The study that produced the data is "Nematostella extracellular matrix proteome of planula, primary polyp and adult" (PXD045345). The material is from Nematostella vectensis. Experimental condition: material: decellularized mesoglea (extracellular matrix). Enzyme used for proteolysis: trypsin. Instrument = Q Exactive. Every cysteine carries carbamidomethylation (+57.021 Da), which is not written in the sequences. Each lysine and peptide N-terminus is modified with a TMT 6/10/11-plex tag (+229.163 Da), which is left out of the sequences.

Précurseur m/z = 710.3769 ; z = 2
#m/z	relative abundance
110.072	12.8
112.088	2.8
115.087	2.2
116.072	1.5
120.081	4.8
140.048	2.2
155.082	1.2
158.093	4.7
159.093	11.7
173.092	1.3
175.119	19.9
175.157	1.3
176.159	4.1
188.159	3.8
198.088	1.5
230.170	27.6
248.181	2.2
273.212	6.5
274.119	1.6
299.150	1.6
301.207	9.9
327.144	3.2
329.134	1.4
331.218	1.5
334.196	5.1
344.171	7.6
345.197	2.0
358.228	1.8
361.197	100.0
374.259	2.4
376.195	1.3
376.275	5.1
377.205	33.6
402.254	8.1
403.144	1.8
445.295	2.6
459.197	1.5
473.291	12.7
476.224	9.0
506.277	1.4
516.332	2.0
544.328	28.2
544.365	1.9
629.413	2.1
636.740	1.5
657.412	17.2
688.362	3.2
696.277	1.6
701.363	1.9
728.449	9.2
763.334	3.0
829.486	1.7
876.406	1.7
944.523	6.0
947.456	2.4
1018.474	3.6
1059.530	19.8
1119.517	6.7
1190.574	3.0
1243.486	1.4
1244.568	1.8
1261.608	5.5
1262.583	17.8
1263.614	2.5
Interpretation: ATAAIATDDWR [confident, 99%]
Chemical formula: C59[13C]4H99N16[15N]O20
Precursor mass error: +2.5 ppm
Cleavages seen: 9 of 10
From protein: Uncharacterized protein (NEMVEDRAFT_v1g238136, A7RGS6)
Residues: 2058-2068
Species: Nematostella vectensis
Peak assignments: 112.09 imm. R-NH3, 155.08 int TA-H2O, 158.09 y1-NH3, 159.09 imm. W, 173.09 int TA, 175.12 y1, 230.17 whole tag, 273.21 a1, 301.21 b1, 344.17 y2-NH3, 361.20 y2, 374.26 a2, 402.25 b2, 403.14 int ATDD, 445.30 a3, 459.20 y3-NH3, 473.29 b3, 476.22 y3, 516.33 a4, 544.33 b4, 629.41 a5, 657.41 b5, 701.36 p-H2O 2+, 728.45 b6, 763.33 y6, 944.52 b8, 947.46 y8